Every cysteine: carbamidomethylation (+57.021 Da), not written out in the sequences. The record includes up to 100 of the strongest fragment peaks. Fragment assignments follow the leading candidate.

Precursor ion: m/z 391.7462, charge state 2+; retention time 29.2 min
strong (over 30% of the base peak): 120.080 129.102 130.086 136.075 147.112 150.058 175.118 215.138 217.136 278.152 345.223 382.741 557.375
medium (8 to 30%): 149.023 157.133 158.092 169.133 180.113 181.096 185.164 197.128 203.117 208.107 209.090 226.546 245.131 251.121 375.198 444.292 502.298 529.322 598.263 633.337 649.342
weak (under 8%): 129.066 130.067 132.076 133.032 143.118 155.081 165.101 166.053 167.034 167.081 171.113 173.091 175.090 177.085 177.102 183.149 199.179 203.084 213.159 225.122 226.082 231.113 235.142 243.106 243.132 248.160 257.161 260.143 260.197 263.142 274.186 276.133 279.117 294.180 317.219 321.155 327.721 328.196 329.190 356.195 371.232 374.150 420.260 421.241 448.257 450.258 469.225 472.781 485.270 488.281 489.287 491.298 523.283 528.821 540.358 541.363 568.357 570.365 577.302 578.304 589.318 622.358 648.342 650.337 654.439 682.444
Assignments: 175.118 = y1 +R, 274.186 = y2 +V, 345.223 = y3 +A, 444.292 = y4 +V, 557.375 = y5 +L, 327.721 = y6++ +P, 158.092 = y1-NH3, 257.161 = y2-NH3, 328.196 = y3-NH3, 208.107 = b2-H2O, 209.090 = b2-NH3, 420.260 = b4-H2O, 421.241 = b4-NH3, 491.298 = b5-H2O, 382.741 = parent-H2O++
Best match: QPLVAVR, probability 99%
Modifications: none | Precursor error: -4.1 ppm | Explained intensity: 22% | Bonds covered: 6 of 6 | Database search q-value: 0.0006 | Organism: Fervidobacterium pennivorans | Measured neutral mass: 781.478 Da

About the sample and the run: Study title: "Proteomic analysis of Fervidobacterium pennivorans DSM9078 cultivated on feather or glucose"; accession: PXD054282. Species sampled: Fervidobacterium pennivorans DSM 9078. Sample conditions: strain: DSM 9078; genome: CP003260. Peptides were generated by digestion with trypsin. Which instrument? Orbitrap Exploris 480.